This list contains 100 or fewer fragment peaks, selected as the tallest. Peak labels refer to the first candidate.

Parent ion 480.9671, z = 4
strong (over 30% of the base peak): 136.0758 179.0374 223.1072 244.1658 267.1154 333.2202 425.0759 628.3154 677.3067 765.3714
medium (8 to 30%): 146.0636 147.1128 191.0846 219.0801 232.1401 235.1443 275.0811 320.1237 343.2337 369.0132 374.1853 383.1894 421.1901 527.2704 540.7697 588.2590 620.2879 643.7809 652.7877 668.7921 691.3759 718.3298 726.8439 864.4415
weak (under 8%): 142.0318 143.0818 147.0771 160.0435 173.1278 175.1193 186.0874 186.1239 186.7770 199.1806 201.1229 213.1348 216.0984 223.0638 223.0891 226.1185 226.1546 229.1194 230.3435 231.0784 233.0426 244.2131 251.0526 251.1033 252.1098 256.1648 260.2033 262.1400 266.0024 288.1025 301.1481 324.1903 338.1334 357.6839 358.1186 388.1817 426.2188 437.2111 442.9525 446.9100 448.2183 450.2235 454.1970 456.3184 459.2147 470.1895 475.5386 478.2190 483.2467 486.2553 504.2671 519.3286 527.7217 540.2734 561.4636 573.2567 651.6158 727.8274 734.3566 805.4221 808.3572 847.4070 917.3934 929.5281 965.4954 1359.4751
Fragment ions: 175.12 y1; 232.14 y2; 426.22 y3; 527.27 y4; 628.32 y5; 765.37 y6; 383.19 y6++; 864.44 y7; 965.50 y8; 483.25 y8++; 540.27 y9++; 620.29 y10++; 677.31 y11++; 726.84 y12++; 808.36 y13++; 219.08 b2; 374.19 y6-H2O++; 847.41 y7-NH3; 668.79 y11-NH3++; 718.33 y12-NH3++; 288.10 b3-H2O; 191.08 a2; 320.12 internal SSY-H2O; 338.13 internal SSY; 136.08 imm Y
Hits: {"MSSYVNC[+57.0215]NTVHTTH[+57.0215]GR": 0.90}
PTMs: carbamidomethylation on C7 and carbamidomethylation on H14
Formula: C77H121N27O27S2
Calculated mass: 1919.8367 Da
Precursor mass error: +1.4 ppm
Share of listed intensity explained: 33%
Bonds covered: 14 of 15
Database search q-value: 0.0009
Order taken from the database: M1-S2

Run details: Sample details: organism: Helicobacter pylori. Digestion was done with trypsin.